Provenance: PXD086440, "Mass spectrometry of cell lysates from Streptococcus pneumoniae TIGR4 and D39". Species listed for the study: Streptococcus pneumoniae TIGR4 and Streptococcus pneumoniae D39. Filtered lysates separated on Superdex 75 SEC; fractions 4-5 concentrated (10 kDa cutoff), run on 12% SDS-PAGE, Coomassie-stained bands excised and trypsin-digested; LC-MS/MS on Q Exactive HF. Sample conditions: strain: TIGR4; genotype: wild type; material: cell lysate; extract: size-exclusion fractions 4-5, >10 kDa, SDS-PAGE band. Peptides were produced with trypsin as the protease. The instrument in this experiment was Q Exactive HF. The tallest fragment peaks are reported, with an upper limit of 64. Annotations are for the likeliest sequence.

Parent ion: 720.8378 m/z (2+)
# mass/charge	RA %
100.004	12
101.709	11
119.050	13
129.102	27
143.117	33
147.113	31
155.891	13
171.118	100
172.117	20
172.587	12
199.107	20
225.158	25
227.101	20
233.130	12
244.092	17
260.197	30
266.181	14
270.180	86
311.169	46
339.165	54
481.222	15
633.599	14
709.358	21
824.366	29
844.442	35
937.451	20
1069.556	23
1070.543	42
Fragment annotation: 147.11 y(1), 260.20 y(2), 709.36 y(6), 824.37 y(7), 937.45 y(8), 244.09 b(3), 129.10 y(1)-H2O, 339.17 b(4)-H2O
First choice: EGGLM(+15.99)IDGYNDIK - firm
Modified residues: oxidation on M5
Formula: C61H97N15O23S
Precursor error: +0.6 ppm
Share of listed intensity explained: 29%
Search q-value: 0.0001
Species: Streptococcus pneumoniae
Neutral mass: 1439.661 Da
Residues whose order the peaks leave open: E1-G3, L4-M5, G8-D11